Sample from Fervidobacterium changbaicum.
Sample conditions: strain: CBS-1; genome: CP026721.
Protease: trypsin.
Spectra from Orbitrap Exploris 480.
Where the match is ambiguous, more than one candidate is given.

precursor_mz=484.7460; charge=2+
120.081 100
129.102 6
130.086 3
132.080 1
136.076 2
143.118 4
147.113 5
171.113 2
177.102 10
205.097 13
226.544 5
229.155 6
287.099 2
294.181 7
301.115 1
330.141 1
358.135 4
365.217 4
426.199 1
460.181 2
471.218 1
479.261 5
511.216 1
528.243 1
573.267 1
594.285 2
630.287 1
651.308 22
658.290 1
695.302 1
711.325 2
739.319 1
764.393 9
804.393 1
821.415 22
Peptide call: FGLGDNAFK (0.99)
Modified residues: none | Mass error: +1.2 ppm | Backbone bonds with an ion: 8 of 8 | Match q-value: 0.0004 | From protein: DUF4438 domain-containing protein (CBS1_09880, A0AAE5XDD6) | Taxon: Fervidobacterium changbaicum | Observed mass: 967.477 Da | Termini: one end was not made by the enzyme
Fragment assignments:
  120.08 F immonium
  129.10 y1-H2O
  130.09 y1-NH3
  143.12 int GL-CO
  147.11 y1
  171.11 int GL
  177.10 a2
  205.10 b2
  287.10 int GDN
  294.18 y2
  301.12 int DNA
  358.14 int GDNA
  365.22 y3
  479.26 y4
  594.29 y5
  651.31 y6
  764.39 y7
  804.39 y8-NH3
  821.42 y8